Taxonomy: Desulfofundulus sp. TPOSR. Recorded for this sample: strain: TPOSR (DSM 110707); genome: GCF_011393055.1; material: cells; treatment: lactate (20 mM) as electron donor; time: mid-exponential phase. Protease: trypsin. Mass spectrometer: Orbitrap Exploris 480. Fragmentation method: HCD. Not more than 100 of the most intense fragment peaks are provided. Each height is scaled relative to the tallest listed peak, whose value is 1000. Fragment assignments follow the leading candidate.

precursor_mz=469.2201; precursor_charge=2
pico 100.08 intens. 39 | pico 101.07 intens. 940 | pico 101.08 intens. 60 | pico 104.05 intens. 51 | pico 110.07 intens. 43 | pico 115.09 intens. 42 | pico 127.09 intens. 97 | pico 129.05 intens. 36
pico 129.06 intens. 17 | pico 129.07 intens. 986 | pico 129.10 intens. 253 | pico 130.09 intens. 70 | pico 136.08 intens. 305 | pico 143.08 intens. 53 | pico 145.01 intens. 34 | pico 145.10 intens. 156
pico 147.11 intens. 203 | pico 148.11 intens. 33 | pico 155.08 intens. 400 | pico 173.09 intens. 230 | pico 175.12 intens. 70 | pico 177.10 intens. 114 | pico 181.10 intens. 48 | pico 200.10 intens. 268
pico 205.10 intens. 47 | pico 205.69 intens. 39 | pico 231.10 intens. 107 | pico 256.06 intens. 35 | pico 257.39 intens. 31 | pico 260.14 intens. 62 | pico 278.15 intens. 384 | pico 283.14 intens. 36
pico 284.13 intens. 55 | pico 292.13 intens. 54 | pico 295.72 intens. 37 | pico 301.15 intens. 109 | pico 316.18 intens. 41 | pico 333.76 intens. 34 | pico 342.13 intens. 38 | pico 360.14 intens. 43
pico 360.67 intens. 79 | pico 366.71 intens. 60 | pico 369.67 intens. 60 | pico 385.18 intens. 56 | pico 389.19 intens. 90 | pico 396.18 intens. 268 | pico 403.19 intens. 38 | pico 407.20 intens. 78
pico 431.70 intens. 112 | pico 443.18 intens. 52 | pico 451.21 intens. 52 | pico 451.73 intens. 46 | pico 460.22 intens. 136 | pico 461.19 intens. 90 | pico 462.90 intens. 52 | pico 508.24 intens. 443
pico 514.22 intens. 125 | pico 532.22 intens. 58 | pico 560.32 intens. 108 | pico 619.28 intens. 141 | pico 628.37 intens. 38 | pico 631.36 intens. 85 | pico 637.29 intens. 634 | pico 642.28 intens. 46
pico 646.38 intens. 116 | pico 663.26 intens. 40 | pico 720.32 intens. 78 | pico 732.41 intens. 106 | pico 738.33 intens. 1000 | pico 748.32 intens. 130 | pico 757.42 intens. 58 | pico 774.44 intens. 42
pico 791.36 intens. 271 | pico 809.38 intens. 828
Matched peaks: 738.33 is y6+ | 129.07 is b2+ | 101.07 is a2+ | 809.38 is y7+ | 637.29 is y5+ | 508.24 is y4+ | 155.08 is int AT-H2O | 278.15 is y2+ | 791.36 is y7-H2O+ | 396.18 is y7-H2O++ | 200.10 is b3+ | 129.10 is y1-H2O+ | 173.09 is int AT | 147.11 is y1+ | 145.10 is int AT-CO | 619.28 is y5-H2O+ | 460.22 is precursor-H2O++ | 431.70 is y8-H2O++ | 301.15 is b4+ | 231.10 is int TE | 461.19 is int TETE | 389.19 is y3-H2O+ | 360.67 is y6-H2O++ | 407.20 is y3+ | 720.32 is y6-H2O+ | 130.09 is y1-NH3+ | 260.14 is y2-H2O+ | 369.67 is y6++ | 143.08 is int AA | 104.05 is imm M | 642.28 is b7-H2O+ | 360.14 is int ETE | 115.09 is int AA-CO | 342.13 is int ETE-H2O | 403.19 is int ATET | 283.14 is b4-H2O+ | 148.11 is y1+ isotope
Interpretation: GAATETEMK
Match confidence: confident, 99%
Not ruled out: n/a
Modified residues: none; Calculated mass: 936.4222 Da; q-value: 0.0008; Observed mass: 936.426 Da; Cleavage: one end was not made by the enzyme